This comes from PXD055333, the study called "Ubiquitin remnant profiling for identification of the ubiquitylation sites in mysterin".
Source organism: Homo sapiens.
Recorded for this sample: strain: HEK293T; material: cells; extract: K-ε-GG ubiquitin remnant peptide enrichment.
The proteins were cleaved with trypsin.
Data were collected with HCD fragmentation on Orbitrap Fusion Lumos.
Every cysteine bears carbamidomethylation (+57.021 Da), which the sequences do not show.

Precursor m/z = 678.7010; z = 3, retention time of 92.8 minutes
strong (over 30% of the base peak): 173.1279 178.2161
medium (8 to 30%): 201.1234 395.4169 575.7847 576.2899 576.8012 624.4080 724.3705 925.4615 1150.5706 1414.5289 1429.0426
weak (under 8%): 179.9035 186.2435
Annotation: 925.4615: y(7), 1150.5706: y(9), 575.7847: y(9)(2+), 201.1234: b(2), 173.1279: a(2)
What it could be:
#1 SILNK[GG]LTPQMFQQLMK | 60%
Neutral mass: 2033.081 Da